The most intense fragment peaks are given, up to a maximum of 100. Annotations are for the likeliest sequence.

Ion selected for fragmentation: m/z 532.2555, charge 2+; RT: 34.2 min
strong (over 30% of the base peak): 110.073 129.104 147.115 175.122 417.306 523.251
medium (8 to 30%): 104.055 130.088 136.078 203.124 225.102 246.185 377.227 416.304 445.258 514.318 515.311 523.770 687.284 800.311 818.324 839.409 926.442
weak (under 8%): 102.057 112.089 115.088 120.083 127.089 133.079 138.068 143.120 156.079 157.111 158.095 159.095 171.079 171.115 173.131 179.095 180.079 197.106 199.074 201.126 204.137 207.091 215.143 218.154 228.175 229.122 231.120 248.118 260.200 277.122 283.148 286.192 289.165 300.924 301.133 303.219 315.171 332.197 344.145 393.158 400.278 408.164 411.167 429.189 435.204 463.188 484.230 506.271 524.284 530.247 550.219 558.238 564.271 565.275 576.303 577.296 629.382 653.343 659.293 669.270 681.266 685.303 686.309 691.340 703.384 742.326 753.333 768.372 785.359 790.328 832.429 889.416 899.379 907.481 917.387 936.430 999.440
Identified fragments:
* 102.057 = imm. E
* 104.055 = imm. M
* 110.073 = imm. H
* 120.083 = imm. F
* 129.104 = y1-H2O
* 130.088 = y1-NH3
* 147.115 = y1
* 197.106 = a2
* 203.124 = int MV-CO
* 207.091 = b2-H2O
* 225.102 = b2
* 228.175 = y2-H2O
* 231.120 = int MV
* 246.185 = y2
* 277.122 = int FE
* 344.145 = b6++
* 377.227 = y3
* 393.158 = b4-H2O
* 408.164 = int FEM
* 411.167 = b4
* 463.188 = int ADFE
* 506.271 = y4
* 523.251 = prec-H2O++
* 530.247 = a5
* 558.238 = b5
* 653.343 = y5
* 669.270 = b6-H2O
* 687.284 = b6
* 768.372 = y6
* 790.328 = a7
* 800.311 = b7-H2O
* 818.324 = b7
* 839.409 = y7
* 899.379 = b8-H2O
* 917.387 = b8
* 926.442 = y8
Best candidate: HSADFEMVK 99%
Molecular formula: C46H70N12O15S
Calculated mass: 1062.4804 Da
Precursor error: +15.0 ppm
Intensity explained: 58%
Bond coverage: 8 of 8
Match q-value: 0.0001
Protein match: Na+/H+ antiporter (nhaK, A0A1D2LCE9)
Location: 630-638
Measured neutral mass: 1062.496 Da
Stretches of unproven order: none
Likely co-fragmented peptide: RYDLANVGR, 2+, precursor 532.29. Ions: y1 175.122, b3 435.204, y4 445.258, y6 629.382, y8 907.481

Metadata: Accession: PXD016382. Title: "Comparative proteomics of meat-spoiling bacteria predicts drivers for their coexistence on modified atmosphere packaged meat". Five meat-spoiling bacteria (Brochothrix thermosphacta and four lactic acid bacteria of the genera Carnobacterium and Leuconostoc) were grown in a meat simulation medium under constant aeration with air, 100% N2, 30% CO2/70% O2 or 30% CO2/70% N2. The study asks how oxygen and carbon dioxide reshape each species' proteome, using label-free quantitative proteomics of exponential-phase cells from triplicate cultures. Conditions of this sample: material: bacterial cells; medium: meat simulation medium; time: exponential growth phase. The protein sample was treated with trypsin for digestion. The peptide ions were fragmented by HCD; the mass spectrometer was Q Exactive HF-X.